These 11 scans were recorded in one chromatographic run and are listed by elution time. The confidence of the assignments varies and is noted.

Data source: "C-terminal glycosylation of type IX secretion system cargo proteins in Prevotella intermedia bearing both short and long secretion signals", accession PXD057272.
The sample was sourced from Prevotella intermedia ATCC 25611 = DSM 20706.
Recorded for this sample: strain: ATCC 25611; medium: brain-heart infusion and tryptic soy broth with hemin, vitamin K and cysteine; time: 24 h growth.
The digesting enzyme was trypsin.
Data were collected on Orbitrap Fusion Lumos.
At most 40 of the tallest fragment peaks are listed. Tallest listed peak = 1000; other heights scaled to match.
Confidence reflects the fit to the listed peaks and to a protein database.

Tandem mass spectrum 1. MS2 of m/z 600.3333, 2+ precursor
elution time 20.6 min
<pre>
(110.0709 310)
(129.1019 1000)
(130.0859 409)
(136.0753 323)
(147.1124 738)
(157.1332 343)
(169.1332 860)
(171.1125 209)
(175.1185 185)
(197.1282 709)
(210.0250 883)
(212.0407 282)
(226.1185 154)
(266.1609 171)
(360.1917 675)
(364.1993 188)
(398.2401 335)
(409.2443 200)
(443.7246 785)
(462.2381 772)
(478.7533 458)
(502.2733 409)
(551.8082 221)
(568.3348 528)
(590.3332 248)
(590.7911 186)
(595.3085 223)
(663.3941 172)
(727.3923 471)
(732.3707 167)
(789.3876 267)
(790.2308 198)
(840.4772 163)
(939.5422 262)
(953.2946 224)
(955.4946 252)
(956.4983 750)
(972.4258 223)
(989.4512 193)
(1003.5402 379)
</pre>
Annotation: 147.1124 = y1, 462.2381 = y4, 590.3332 = y5, 727.3923 = y6, 364.1993 = y6(2+), 840.4772 = y7, 1003.5402 = y8, 502.2733 = y8(2+), 551.8082 = y9(2+), 197.1282 = b2, 360.1917 = b3, 129.1019 = y1-H2O, 130.0859 = y1-NH3, 398.2401 = y4-CH4SO, 663.3941 = y6-CH4SO, 939.5422 = y8-CH4SO, 409.2443 = b7-H2O(2+), 169.1332 = a2, 568.3348 = precursor-CH4SO(2+), 266.1609 = int. HK, 110.0709 = immonium H, 136.0753 = immonium Y
Top candidate: PVYLHKPM(ox)AK
Posterior probability: 0.90
Competing matches: PVYLHKP(ox)MAK, 0.05
The site of the modification is ambiguous.
PTMs: oxidation on M8 | Chemical formula: C56H90N14O13S | Theoretical neutral mass: 1198.6533 Da | Order taken from the database: P7-A9

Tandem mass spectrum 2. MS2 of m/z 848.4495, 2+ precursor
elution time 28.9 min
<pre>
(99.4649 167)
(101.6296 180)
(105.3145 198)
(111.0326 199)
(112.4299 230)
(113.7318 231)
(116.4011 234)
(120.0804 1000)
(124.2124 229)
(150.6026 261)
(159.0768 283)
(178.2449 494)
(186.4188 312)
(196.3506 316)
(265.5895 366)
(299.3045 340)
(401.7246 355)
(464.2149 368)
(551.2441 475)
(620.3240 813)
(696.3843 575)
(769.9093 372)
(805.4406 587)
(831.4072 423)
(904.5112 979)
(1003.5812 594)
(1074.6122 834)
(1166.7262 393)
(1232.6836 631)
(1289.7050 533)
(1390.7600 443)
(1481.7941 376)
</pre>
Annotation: 620.3240 = y6, 805.4406 = y7, 904.5112 = y8, 1003.5812 = y9, 1074.6122 = y10, 1232.6836 = y12, 1289.7050 = y13, 1390.7600 = y14, 159.0768 = b2, 464.2149 = b5, 551.2441 = b6, 120.0804 = immonium F
Top candidate: SAFTGSAAVVK(cam)SGDITK
Posterior probability: 0.75
Competing matches: nothing close

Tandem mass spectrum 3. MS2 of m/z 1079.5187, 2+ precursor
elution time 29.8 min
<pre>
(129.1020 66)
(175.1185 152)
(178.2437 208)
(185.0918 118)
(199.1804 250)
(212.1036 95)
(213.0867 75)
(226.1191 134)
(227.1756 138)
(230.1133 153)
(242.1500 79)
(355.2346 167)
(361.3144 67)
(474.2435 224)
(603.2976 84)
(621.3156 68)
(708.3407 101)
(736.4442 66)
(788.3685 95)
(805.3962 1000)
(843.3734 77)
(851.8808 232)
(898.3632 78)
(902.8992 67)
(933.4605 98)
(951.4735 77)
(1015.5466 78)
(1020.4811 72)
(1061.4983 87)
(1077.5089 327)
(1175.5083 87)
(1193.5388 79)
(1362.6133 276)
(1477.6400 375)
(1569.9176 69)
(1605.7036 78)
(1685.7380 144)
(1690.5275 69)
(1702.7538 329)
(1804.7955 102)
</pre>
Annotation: 175.1185 = y1, 474.2435 = y4, 621.3156 = y5, 708.3407 = y6, 805.3962 = y7, 933.4605 = y8, 1020.4811 = y9, 1077.5089 = y10, 1362.6133 = y13, 1477.6400 = y14, 1605.7036 = y15, 1702.7538 = y16, 851.8808 = y16(2+), 227.1756 = b2, 355.2346 = b3, 788.3685 = y7-NH3, 1685.7380 = y16-NH3, 843.3734 = y16-NH3(2+), 199.1804 = a2, 185.0918 = int. PS, 212.1036 = int. QT-H2O, 226.1191 = int. PQ, 230.1133 = int. QT, 242.1500 = int. IQ
Top candidate: IIQTPQN(deam)GNNGSQPSFGNQR
Posterior probability: 0.95
Competing matches: nothing close
PTMs: deamidation on N7 | Chemical formula: C89H140N30O33 | Theoretical neutral mass: 2157.0199 Da | Order taken from the database: G8-N10, G17-Q19

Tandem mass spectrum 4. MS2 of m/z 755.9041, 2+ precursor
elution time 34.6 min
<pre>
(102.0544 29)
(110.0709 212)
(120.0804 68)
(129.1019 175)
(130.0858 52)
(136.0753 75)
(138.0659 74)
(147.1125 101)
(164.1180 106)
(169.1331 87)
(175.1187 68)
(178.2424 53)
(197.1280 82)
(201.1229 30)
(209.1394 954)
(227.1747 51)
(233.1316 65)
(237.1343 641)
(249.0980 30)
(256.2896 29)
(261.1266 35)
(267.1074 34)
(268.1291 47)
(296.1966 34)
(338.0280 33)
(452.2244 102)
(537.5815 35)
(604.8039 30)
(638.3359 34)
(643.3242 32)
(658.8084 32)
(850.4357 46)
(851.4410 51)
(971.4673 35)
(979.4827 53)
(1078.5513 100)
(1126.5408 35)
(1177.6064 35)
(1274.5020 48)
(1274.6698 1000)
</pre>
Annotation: 175.1187 = y1, 452.2244 = y4, 850.4357 = y7, 979.4827 = y8, 1078.5513 = y9, 1274.6698 = y11, 237.1343 = b2, 209.1394 = a2, 169.1331 = int. VP-CO, 197.1280 = int. VP, 296.1966 = int. VPV, 102.0544 = immonium E, 110.0709 = immonium H, 136.0753 = immonium Y
Top candidate: HVPVVEK(fo)IEGGYR
Posterior probability: 0.85
Competing matches: nothing close
PTMs: formylation on K7 | Chemical formula: C68H107N19O20 | Theoretical neutral mass: 1509.7940 Da | Order taken from the database: H1-V2, P3-V4, K7-E9, G10-Y12

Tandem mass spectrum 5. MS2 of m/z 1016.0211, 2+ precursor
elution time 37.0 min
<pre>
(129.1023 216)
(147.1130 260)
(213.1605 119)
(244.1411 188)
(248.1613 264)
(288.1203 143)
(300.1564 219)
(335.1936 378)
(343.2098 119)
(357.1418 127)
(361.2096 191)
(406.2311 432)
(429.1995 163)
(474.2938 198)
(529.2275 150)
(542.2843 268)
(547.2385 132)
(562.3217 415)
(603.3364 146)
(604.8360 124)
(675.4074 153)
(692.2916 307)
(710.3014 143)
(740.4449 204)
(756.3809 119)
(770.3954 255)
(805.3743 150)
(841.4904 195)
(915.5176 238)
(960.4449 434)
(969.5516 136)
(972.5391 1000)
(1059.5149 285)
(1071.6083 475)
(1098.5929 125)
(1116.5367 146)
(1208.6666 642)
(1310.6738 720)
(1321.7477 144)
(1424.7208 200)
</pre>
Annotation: 147.1130 = y1, 248.1613 = y2, 335.1936 = y3, 406.2311 = y4, 562.3217 = y6, 675.4074 = y7, 915.5176 = y9, 972.5391 = y10, 1071.6083 = y11, 1208.6666 = y12, 604.8360 = y12(2+), 1321.7477 = y13, 288.1203 = b3, 547.2385 = b6, 710.3014 = b7, 960.4449 = b9, 1059.5149 = b10, 1116.5367 = b11, 129.1023 = y1-H2O, 529.2275 = b6-H2O, 692.2916 = b7-H2O, 805.3743 = b8-H2O
Top candidate: ATDTGTYIHVGPE(me)IGVASTK
Posterior probability: 0.90
Competing matches: nothing close
PTMs: methylation on E13 | Chemical formula: C89H143N23O31 | Theoretical neutral mass: 2030.0320 Da | Source protein: Glutamine--fructose-6-phosphate aminotransferase [isomerizing] (glmS, A0A1P8JKJ2) | Protein positions: 390-409 | Protein's organism: Prevotella intermedia | Order taken from the database: A1-D3, T4-T6, P12-E13, G15-V16

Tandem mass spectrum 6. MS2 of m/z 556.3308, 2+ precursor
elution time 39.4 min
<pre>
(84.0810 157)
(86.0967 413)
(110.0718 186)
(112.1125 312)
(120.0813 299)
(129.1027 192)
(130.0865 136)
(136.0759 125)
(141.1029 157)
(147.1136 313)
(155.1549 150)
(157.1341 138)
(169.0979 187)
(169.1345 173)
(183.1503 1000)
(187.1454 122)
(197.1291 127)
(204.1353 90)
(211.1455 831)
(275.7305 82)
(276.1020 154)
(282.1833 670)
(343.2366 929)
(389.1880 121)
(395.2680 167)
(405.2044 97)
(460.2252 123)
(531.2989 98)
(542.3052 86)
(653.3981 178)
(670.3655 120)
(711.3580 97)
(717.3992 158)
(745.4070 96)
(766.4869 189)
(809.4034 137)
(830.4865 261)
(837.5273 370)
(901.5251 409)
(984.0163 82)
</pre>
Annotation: 147.1136 = y1, 343.2366 = y3, 717.3992 = y6, 830.4865 = y7, 901.5251 = y8, 211.1455 = b2, 282.1833 = b3, 395.2680 = b4, 542.3052 = b5, 670.3655 = b6, 129.1027 = y1-H2O, 130.0865 = y1-NH3, 653.3981 = y6-CH4SO, 766.4869 = y7-CH4SO, 837.5273 = y8-CH4SO, 112.1125 = a1, 183.1503 = a2, 169.1345 = int. VP-CO, 197.1291 = int. VP, 276.1020 = int. M(ox)Q, 389.1880 = int. LM(ox)Q, 460.2252 = int. ALM(ox)Q, 84.0810 = immonium K-NH3, 86.0967 = immonium L/I
Top candidate: (+26)-LAALM(ox)QVPVK
Posterior probability: 0.85
Competing matches: nothing close
PTMs: an acetaldehyde adduct on the N-terminus and oxidation on M5 | Theoretical neutral mass: 1110.6471 Da | Order taken from the database: L1-A2, P8-V9

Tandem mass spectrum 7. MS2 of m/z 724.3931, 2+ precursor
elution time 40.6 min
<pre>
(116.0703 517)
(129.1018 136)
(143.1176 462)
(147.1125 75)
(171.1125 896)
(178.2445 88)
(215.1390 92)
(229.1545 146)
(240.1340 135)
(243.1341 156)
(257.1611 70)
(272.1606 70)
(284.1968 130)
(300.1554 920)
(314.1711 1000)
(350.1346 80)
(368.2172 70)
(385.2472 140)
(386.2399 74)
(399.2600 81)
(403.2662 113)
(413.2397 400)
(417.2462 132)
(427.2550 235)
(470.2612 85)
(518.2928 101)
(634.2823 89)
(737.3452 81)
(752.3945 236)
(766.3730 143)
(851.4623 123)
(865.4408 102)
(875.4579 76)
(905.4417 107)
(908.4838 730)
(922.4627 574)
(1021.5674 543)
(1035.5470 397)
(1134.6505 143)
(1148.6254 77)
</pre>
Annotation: none made
Top candidate: not identified

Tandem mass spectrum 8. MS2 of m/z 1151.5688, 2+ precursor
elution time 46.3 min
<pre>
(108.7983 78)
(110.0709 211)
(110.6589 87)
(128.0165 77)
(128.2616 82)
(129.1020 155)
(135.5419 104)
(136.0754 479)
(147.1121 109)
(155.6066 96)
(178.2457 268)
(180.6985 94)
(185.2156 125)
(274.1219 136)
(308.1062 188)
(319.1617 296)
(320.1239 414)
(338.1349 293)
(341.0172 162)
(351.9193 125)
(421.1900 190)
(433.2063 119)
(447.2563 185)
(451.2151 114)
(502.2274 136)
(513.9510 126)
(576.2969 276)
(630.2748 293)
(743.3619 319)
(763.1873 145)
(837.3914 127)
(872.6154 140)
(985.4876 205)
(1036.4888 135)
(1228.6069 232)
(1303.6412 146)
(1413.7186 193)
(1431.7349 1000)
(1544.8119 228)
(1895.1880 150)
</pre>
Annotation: 147.1121 = y1, 319.1617 = y3, 447.2563 = y4, 576.2969 = y5, 1431.7349 = y13, 1544.8119 = y14, 338.1349 = b3, 451.2151 = b4, 129.1020 = y1-H2O, 1413.7186 = y13-H2O, 320.1239 = b3-H2O, 433.2063 = b4-H2O, 274.1219 = int. LC(cam), 308.1062 = int. C(cam)F, 421.1900 = int. LC(cam)F, 630.2748 = int. PTTSNE, 136.0754 = immonium Y
Top candidate: SSYLC(cam)FLPTTSNELLEKN(deam)GK
Posterior probability: 0.85
Competing matches: nothing close
PTMs: carbamidomethylation on C5 and deamidation on N18 | Chemical formula: C101H160N24O35S | Theoretical neutral mass: 2301.1199 Da | Order taken from the database: S1-Y3, C5-F6, P8-L15, N18-G19

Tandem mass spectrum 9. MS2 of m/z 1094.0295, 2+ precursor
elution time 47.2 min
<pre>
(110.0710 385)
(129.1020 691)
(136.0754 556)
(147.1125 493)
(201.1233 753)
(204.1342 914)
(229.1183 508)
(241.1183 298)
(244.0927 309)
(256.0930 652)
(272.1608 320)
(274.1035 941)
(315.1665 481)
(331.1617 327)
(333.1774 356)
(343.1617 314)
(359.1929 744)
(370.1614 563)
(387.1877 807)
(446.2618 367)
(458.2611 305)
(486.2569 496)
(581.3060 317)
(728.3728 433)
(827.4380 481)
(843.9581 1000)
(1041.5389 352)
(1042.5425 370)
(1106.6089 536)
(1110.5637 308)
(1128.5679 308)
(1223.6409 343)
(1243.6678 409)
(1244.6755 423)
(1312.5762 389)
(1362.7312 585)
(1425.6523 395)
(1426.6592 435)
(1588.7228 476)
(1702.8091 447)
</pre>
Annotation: 147.1125 = y1, 1312.5762 = y10, 1425.6523 = y11, 1588.7228 = y12, 274.1035 = b3, 387.1877 = b4, 486.2569 = b5, 129.1020 = y1-H2O, 272.1608 = y2-H2O, 256.0930 = b3-H2O, 359.1929 = a4, 458.2611 = a5, 136.0754 = immonium Y, 1426.6592 = y11 M+1
Top candidate: GTDIVLYIDDDC(cam)KEFLE(me)K
Posterior probability: 0.40
Competing matches: nothing close

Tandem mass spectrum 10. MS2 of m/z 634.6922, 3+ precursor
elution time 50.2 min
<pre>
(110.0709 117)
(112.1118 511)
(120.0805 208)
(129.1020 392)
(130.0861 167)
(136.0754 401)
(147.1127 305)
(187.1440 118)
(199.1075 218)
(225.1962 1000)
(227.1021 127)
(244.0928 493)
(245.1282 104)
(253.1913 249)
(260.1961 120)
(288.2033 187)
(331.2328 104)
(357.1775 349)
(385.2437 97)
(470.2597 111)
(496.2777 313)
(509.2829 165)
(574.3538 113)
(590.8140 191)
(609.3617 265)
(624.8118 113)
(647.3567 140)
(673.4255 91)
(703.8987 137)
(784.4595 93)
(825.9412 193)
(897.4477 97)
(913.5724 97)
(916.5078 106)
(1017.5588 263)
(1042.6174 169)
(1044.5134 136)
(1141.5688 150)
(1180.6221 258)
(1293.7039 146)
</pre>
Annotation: 147.1127 = y1, 260.1961 = y2, 574.3538 = y5, 673.4255 = y6, 916.5078 = y8, 1017.5588 = y9, 509.2829 = y9(2+), 1180.6221 = y10, 590.8140 = y10(2+), 1293.7039 = y11, 647.3567 = y11(2+), 703.8987 = y12(2+), 253.1913 = b2, 496.2777 = b4, 609.3617 = b5, 129.1020 = y1-H2O, 130.0861 = y1-NH3, 784.4595 = y7-NH3, 112.1118 = a1, 225.1962 = a2, 244.0928 = int. DQ, 357.1775 = int. IDQ, 470.2597 = int. IDQL, 136.0754 = immonium Y
Top candidate: (+26)-LIDQLLYTDQVKGEIK
Posterior probability: 0.85
Competing matches: nothing close
PTMs: an acetaldehyde adduct on the N-terminus | Theoretical neutral mass: 1901.0510 Da | Source protein: Signal peptide peptidase SppA (sppA, A0A2M8MAL7) | Protein positions: 257-272 | Protein's organism: Prevotella intermedia | Order taken from the database: L1-I2, D3-Q4, D9-Q10, K12-E14

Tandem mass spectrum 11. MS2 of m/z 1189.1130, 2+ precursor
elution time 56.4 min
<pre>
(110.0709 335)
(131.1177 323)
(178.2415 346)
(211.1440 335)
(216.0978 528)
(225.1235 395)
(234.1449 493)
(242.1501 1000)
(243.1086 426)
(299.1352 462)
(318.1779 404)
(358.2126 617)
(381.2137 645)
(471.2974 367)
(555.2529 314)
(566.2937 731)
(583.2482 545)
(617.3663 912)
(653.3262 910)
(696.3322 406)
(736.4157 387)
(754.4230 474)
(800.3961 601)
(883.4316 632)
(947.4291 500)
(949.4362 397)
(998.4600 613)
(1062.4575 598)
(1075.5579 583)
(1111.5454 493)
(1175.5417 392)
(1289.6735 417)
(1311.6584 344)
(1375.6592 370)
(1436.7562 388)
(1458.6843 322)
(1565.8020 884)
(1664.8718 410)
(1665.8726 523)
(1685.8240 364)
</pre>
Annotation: 617.3663 = y5, 754.4230 = y6, 1075.5579 = y9, 1436.7562 = y12, 1565.8020 = y13, 1664.8718 = y14, 242.1501 = y2-H2O, 583.2482 = b6-NH3, 696.3322 = b7-NH3, 358.2126 = int. PIF, 471.2974 = int. PIFL, 110.0709 = immonium H, 1665.8726 = y14 M+1
Top candidate: VSNQGNLVEFTLGYTHPIFLQ
Posterior probability: 0.90
Competing matches: nothing close
PTMs: none | Chemical formula: C110H165N27O32 | Theoretical neutral mass: 2376.2114 Da | Source protein: Large ribosomal subunit protein uL6 (rplF, A0A2A6EDS4) | Protein positions: 100-120 | Protein's organism: Prevotella intermedia | Termini: one end was not made by the enzyme | Order taken from the database: V1-L7, F10-L12, G13-T15, P17-Q21